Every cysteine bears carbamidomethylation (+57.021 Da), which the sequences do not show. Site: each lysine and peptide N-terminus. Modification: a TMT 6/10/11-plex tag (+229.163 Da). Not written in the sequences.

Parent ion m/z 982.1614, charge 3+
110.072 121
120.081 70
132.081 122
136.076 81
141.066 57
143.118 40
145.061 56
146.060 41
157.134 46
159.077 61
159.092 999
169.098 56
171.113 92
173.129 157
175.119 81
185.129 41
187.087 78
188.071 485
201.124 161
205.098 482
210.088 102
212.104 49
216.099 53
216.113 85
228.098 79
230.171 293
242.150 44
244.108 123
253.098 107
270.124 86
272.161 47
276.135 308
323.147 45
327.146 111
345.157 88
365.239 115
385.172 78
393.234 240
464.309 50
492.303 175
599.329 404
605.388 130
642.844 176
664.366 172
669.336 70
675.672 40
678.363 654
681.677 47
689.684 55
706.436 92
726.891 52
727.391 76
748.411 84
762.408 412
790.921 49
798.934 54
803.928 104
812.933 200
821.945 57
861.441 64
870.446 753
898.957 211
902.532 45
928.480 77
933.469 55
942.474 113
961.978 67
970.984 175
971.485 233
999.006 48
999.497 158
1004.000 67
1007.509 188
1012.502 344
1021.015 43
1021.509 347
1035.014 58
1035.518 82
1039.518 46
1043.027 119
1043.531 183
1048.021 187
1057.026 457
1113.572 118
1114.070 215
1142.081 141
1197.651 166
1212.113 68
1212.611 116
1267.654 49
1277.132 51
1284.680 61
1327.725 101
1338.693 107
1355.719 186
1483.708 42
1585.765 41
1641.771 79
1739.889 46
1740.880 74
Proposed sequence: YVLTGRYDSAPATDGSGTALGWTVAW
Reliability: 0.99
Modifications: only the fixed ones
Formula: C131[13C]4H199N32[15N]O41
Theoretical neutral mass: 2943.4606 Da
Backbone bonds with an ion: 20 of 25
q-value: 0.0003
Protein match: Streptavidin (P22629)
Residues: 78-103
Neutral mass: 2943.462 Da
Cleavage: one end was not made by the enzyme
Order not fixed by the main ion series: G5-D8, W22-V24
Fragment assignments: imm(Y) at 136.076; int(TG-H2O) at 141.066; int(LG-CO) at 143.118; int(GS) at 145.061; int(AL-CO) at 157.134; int(TG) at 159.077; imm(W) at 159.092; int(AP) at 169.098; int(LG) at 171.113; int(TV-CO) at 173.129; int(AL) at 185.129; y1-H2O at 187.087; int(TV) at 201.124; y1 at 205.098; int(GW-CO) at 216.113; tag ion at 230.171; int(ALG) at 242.150; int(GW) at 244.108; int(LTG) at 272.161; y2 at 276.135; int(GWT-H2O) at 327.146; int(GWT) at 345.157; a1 at 365.239; int(PATD) at 385.172; b1 at 393.234; a2 at 464.309; b2 at 492.303; b8^2 at 599.329; b3 at 605.388; b9^2 at 642.844; b10^2 at 678.363; b4 at 706.436; b11^2 at 726.891; b11^2 13C at 727.391; b12^2 at 762.408; b13-H2O^2 at 803.928; b13^2 at 812.933; b14-H2O^2 at 861.441; b14^2 at 870.446; b15^2 at 898.957; b6-NH3 at 902.532; b16-H2O^2 at 933.469; b16^2 at 942.474; b17-H2O^2 at 961.978; b17^2 at 970.984; b17^2 13C at 971.485; b18-H2O^2 at 1012.502; b18^2 at 1021.509; y10-H2O at 1043.531; b19-H2O^2 at 1048.021; b19^2 at 1057.026; b20^2 at 1113.572; b20^2 13C at 1114.070; b21^2 at 1142.081; b8 at 1197.651; b9-NH3 at 1267.654; b23-NH3^2 at 1277.132; b9 at 1284.680; a10 at 1327.725; b10-NH3 at 1338.693; b10 at 1355.719; b14 at 1739.889; b14 13C at 1740.880

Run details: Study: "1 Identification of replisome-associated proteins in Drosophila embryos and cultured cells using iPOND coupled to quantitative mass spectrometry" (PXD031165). The specimen is from Drosophila melanogaster. Protease used: trypsin. Precursor fragmentation: HCD.